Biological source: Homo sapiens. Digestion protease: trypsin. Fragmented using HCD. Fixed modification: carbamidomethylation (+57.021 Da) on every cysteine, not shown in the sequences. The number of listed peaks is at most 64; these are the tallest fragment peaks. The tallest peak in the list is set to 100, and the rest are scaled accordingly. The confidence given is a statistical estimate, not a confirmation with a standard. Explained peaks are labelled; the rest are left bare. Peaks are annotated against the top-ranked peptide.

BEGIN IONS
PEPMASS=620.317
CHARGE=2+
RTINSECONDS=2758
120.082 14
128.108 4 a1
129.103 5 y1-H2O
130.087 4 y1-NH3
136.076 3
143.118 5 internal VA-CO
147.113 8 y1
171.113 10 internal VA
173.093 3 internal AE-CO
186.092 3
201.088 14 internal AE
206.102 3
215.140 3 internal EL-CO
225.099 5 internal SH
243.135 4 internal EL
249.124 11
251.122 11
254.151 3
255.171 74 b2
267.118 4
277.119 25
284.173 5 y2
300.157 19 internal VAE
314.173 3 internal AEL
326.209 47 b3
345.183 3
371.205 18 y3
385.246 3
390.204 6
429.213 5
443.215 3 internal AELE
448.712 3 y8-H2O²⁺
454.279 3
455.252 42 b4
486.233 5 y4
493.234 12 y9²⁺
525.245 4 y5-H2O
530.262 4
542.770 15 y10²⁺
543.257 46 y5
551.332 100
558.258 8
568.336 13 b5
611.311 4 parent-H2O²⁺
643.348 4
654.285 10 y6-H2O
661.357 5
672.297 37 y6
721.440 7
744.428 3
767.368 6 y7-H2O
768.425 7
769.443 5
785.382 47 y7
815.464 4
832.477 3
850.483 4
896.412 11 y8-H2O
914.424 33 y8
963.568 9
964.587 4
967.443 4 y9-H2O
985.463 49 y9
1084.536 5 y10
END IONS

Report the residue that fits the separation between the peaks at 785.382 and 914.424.
The gap is 129.042, which matches glutamate (E), residue mass 129.043.

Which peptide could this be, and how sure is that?
[Acetyl]-LVAELEGDSHK
Match confidence: almost certain

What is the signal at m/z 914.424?
Assignment for m/z 914.424: y8, i.e. the last 8 residues (ELEGDSHK), charge 1+.

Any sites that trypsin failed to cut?
Zero.

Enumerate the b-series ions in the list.
b2, b3, b4 and b5.